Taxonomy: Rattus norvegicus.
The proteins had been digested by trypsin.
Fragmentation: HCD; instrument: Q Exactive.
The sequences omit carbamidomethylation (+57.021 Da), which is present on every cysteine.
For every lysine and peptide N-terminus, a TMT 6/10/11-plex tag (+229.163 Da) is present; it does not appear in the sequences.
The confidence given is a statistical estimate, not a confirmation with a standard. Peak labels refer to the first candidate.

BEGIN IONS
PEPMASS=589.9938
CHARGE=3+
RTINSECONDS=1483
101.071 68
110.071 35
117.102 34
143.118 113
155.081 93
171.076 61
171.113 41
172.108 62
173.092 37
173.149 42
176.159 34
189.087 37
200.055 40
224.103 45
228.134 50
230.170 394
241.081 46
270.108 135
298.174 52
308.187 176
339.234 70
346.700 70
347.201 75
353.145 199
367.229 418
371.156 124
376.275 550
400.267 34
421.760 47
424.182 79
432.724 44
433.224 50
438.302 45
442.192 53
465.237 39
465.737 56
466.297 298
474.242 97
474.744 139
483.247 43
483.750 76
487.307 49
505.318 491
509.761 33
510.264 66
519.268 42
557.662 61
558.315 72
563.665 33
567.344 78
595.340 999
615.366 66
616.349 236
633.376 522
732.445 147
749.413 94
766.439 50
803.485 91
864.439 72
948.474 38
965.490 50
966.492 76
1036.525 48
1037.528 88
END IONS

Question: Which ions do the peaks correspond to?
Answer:
* 101.071 = Q immonium
* 110.071 = H immonium
* 143.118 = internal AV-CO
* 155.081 = internal PG
* 171.113 = internal AV
* 173.092 = internal TA
* 228.134 = internal VQ
* 230.170 = cleaved tag
* 270.108 = internal PGN[Deamidated]
* 298.174 = b3++
* 308.187 = y3-H2O++
* 339.234 = a1
* 346.700 = b4++
* 367.229 = b1
* 371.156 = internal PGN[Deamidated]T
* 376.275 = y1
* 432.724 = b6++
* 438.302 = a2
* 442.192 = internal PGN[Deamidated]TA
* 466.297 = b2
* 474.242 = b7-H2O++
* 483.247 = b7++
* 487.307 = y2-H2O
* 505.318 = y2
* 509.761 = b8-H2O++
* 567.344 = a3
* 595.340 = b3
* 615.366 = y3-H2O
* 616.349 = y3-NH3
* 633.376 = y3
* 732.445 = y4
* 749.413 = b5
* 803.485 = y5
* 864.439 = b6
* 965.490 = b7
* 1036.525 = b8

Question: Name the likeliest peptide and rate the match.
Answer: HVEPGN[Deamidated]TAVQEK 99%

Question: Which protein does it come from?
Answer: Hydroxyacylglutathione hydrolase, mitochondrial (Hagh, O35952), residues 234 to 245.